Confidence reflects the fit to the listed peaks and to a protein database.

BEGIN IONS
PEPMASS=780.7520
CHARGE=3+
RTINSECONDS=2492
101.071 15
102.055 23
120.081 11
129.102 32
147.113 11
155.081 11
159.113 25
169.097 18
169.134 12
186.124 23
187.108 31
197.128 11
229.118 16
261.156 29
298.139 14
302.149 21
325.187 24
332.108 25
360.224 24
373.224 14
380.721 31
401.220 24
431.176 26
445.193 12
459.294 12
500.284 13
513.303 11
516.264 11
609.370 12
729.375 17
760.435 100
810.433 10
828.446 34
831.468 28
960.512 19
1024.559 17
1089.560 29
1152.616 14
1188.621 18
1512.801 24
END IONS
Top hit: VSEDIGKVPVQVEEAPGFVVNK
Estimated probability: 99%
Modifications: none
Calculated mass: 2339.2373 Da
Precursor error: -1.3 ppm
Explained intensity: 94%
Bond coverage: 14 of 21
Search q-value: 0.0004
Peaks accounted for:
  101.071 imm(Q)
  102.055 imm(E)
  120.081 imm(F)
  129.102 y1-18
  147.113 y1
  155.081 int. PG
  159.113 a2
  169.097 b2-18
  169.134 int. VP-28
  186.124 int. GK
  187.108 b2
  197.128 int. VP
  229.118 int. DI
  261.156 y2
  298.139 b3-18
  302.149 int. PGF
  325.187 int. PVQ
  332.108 int. SED
  360.224 y3
  380.721 y7^2
  401.220 int. PGFV
  431.176 b4
  445.193 int. SEDI
  459.294 y4
  500.284 int. PGFVV
  729.375 b7
  760.435 y7
  810.433 b8-18
  828.446 b8
  831.468 y8
  960.512 y9
  1024.559 b10
  1089.560 y10
  1152.616 b11
  1188.621 y11
  1512.801 y14

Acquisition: Digestion enzyme: trypsin. Recorded with HCD fragmentation (instrument: Q Exactive HF).